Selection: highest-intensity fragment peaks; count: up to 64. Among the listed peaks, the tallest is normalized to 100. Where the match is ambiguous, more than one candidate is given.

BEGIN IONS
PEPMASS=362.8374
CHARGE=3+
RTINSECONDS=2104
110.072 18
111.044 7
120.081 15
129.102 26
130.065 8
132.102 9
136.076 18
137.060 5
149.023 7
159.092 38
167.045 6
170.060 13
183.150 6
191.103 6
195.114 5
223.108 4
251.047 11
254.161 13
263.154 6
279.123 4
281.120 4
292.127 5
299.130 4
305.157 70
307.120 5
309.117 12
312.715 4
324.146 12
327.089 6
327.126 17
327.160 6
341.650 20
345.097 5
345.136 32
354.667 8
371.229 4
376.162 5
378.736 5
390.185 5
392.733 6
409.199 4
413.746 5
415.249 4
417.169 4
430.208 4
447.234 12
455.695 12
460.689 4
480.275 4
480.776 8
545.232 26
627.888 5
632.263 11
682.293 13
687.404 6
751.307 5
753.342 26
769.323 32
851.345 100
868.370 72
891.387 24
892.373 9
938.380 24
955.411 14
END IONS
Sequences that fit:
#1 WHDRSADSL, probability 98%
Modified residues: none
Formula: C46H67N15O16
Monoisotopic mass: 1085.4890 Da
Error: +1.2 ppm
Matched intensity: 38%
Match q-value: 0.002
Measured neutral mass: 1085.490 Da
Assignments:
immonium H 110.07
y1 132.10
immonium W 159.09
b2 324.15
b5++ 341.65
internal DRSA 430.21
b6 753.34
b7-NH3 851.35
b7 868.37
b8-NH3 938.38
b8 955.41

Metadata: Origin (species): Homo sapiens. Sample details: material: primary tumor tissue (colon); clinical group: colorectal adenocarcinoma; extract: HLA class I peptides (W6/32 immunoprecipitation). Enzyme field: none; sample not digested. Source instrument: Orbitrap Ascend.